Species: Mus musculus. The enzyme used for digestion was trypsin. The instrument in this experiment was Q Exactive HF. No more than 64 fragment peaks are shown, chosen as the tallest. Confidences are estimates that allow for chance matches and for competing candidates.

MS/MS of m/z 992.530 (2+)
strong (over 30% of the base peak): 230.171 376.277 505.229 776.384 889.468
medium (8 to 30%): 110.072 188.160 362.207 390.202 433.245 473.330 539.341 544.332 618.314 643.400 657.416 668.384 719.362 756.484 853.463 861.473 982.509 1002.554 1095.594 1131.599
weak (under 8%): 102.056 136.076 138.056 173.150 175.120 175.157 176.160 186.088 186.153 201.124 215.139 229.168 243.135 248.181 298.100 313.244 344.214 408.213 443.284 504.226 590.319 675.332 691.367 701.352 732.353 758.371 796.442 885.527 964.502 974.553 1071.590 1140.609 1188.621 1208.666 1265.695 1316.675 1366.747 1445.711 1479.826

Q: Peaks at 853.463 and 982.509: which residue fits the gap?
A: The separation is 129.046, consistent with glutamate (E) at residue mass 129.043.

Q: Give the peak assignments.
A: 376.277: y1, 539.341: y2, 668.384: y3, 796.442: y4, 853.463: y5, 982.509: y6, 1095.594: y7, 1208.666: y8, 1265.695: y9, 1366.747: y10, 1479.826: y11, 390.202: b1, 505.229: b2, 618.314: b3, 719.362: b4, 776.384: b5, 889.468: b6, 1002.554: b7, 1131.599: b8, 1188.621: b9, 1316.675: b10, 1445.711: b11, 964.502: y6-H2O, 701.352: b4-H2O, 758.371: b5-H2O, 362.207: a1, 590.319: a3, 691.367: a4, 861.473: a6, 974.553: a7, 186.088: internal-GQ, 215.139: internal-IT, 243.135: internal-IE, 102.056: imm E, 136.076: imm Y, 230.171: intact tag

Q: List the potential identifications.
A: [TMT6plex]-C[Carbamidomethyl]DITGLIEGQEYK[TMT6plex] (99%)

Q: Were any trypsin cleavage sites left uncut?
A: No missed sites.

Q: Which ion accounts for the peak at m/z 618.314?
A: The ion b3 gives the peak at m/z 618.314; it corresponds to the first 3 residues (CDI), charge 1+.